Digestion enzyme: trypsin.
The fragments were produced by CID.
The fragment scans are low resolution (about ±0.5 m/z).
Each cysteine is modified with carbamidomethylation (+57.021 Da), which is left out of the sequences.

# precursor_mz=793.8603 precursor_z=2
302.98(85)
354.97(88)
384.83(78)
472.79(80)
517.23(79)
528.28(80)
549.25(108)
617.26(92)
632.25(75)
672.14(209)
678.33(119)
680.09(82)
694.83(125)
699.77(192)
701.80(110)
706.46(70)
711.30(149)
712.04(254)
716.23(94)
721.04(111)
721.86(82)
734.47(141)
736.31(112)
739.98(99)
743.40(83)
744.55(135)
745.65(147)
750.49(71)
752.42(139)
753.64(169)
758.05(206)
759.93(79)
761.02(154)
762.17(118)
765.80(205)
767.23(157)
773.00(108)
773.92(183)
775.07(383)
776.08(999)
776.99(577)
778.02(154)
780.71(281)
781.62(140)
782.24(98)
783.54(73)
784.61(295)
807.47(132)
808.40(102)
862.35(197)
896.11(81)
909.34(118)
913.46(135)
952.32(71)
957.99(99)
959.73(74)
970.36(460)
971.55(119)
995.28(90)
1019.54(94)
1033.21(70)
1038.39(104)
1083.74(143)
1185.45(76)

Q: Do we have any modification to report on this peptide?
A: None.

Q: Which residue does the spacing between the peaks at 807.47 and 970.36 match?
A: Measured gap 162.89 versus residue mass 163.06: a match to tyrosine (Y).

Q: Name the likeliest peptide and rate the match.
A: EDQMLYEEFVQR (99%)

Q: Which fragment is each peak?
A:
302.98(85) [?]
354.97(88) [?]
384.83(78) [?]
472.79(80) [?]
517.23(79) [?]
528.28(80) [?]
549.25(108) [y4]
617.26(92) [b5]
632.25(75) [?]
672.14(209) [y10²⁺]
678.33(119) [y5]
680.09(82) [?]
694.83(125) [?]
699.77(192) [?]
701.80(110) [?]
706.46(70) [?]
711.30(149) [?]
712.04(254) [?]
716.23(94) [?]
721.04(111) [?]
721.86(82) [?]
734.47(141) [?]
736.31(112) [?]
739.98(99) [?]
743.40(83) [?]
744.55(135) [?]
745.65(147) [?]
750.49(71) [?]
752.42(139) [?]
753.64(169) [?]
758.05(206) [?]
759.93(79) [?]
761.02(154) [?]
762.17(118) [?]
765.80(205) [?]
767.23(157) [?]
773.00(108) [?]
773.92(183) [?]
775.07(383) [?]
776.08(999) [?]
776.99(577) [?]
778.02(154) [?]
780.71(281) [?]
781.62(140) [?]
782.24(98) [?]
783.54(73) [?]
784.61(295) [?]
807.47(132) [y6]
808.40(102) [?]
862.35(197) [?]
896.11(81) [?]
909.34(118) [b7]
913.46(135) [?]
952.32(71) [?]
957.99(99) [?]
959.73(74) [?]
970.36(460) [y7]
971.55(119) [y7 13C]
995.28(90) [?]
1019.54(94) [?]
1033.21(70) [?]
1038.39(104) [b8]
1083.74(143) [y8]
1185.45(76) [b9]

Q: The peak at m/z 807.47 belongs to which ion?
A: The ion y6 gives the peak at m/z 807.47; it corresponds to the last 6 residues (EEFVQR), charge 1+.

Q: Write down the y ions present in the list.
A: y4, y5, y6, y7, y8 and y10.

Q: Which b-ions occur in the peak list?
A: b5, b7, b8 and b9.